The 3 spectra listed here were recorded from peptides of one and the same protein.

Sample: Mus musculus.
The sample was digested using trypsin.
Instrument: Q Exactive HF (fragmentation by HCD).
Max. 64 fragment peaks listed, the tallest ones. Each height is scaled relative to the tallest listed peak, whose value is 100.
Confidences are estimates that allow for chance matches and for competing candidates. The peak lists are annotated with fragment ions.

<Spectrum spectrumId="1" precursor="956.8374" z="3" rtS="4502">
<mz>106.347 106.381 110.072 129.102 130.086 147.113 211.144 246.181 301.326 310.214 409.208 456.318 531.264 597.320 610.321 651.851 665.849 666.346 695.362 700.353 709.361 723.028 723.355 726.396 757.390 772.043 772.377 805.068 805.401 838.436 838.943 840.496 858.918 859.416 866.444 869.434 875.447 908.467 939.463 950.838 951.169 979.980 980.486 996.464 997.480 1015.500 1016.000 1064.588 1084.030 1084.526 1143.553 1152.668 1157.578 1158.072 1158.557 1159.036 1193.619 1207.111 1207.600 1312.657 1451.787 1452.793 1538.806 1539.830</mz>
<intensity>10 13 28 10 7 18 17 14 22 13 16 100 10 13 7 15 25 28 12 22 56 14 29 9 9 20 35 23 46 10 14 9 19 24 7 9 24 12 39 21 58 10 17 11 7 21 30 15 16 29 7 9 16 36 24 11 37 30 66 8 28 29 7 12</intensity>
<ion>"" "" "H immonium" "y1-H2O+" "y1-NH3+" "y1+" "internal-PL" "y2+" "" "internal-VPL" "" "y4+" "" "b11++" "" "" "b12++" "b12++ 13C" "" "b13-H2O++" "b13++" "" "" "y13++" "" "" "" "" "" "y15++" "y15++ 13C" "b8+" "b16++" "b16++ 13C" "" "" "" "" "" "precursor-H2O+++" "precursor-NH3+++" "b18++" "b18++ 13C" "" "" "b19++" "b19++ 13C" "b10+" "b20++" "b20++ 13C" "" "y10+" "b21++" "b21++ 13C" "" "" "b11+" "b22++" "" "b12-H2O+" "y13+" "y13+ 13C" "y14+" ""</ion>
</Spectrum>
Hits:
1) AVESLRAISHEHSPSDLEAHFVPLVK - 0.99

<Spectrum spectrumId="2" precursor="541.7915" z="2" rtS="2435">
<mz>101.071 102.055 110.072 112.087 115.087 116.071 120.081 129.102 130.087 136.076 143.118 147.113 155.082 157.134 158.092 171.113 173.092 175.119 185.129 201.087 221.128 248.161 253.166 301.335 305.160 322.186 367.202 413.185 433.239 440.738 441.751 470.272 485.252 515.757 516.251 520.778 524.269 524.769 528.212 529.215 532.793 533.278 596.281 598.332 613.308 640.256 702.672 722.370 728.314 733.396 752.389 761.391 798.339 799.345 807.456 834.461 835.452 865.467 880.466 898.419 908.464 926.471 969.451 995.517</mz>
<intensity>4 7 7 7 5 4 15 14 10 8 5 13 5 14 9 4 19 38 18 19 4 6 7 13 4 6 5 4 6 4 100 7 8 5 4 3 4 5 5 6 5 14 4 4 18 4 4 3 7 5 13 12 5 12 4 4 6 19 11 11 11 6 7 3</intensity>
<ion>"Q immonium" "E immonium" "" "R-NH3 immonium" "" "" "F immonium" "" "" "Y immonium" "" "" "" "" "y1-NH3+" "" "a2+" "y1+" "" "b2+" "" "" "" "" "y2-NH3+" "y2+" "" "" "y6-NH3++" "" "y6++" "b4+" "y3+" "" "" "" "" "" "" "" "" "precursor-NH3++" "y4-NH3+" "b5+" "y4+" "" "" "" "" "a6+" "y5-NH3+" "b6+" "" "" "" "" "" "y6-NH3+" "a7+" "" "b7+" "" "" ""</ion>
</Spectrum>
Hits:
1) AELRQYFR - 0.99

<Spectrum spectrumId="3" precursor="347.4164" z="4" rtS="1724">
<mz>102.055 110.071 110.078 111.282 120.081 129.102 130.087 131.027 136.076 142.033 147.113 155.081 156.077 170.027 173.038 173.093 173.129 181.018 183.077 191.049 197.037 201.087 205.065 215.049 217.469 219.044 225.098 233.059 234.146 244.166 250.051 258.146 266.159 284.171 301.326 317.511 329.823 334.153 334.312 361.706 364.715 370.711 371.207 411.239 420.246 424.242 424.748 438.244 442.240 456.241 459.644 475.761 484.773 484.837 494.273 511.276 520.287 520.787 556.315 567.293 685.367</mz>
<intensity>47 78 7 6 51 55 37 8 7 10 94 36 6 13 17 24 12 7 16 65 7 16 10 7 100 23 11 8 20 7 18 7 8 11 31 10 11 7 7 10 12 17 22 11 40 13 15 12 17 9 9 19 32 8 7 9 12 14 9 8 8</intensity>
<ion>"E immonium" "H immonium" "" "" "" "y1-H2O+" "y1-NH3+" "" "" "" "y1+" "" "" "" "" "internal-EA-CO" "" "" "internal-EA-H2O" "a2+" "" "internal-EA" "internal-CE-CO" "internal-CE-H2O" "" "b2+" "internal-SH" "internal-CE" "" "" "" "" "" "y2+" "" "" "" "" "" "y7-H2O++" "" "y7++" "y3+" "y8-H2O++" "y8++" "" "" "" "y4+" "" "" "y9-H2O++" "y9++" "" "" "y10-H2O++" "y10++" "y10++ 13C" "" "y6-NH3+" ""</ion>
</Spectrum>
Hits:
1) DCEAEVRAAASHK - 0.99

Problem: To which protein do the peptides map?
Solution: Serine/threonine-protein phosphatase 2A 65 kDa regulatory subunit A alpha isoform (Ppp2r1a, Q76MZ3).

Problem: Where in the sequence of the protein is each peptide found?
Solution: AVESLRAISHEHSPSDLEAHFVPLVK (108-133), AELRQYFR (164-171), DCEAEVRAAASHK (293-305).

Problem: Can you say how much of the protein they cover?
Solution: The peptides cover 47 of the 589 residues, i.e. 8%.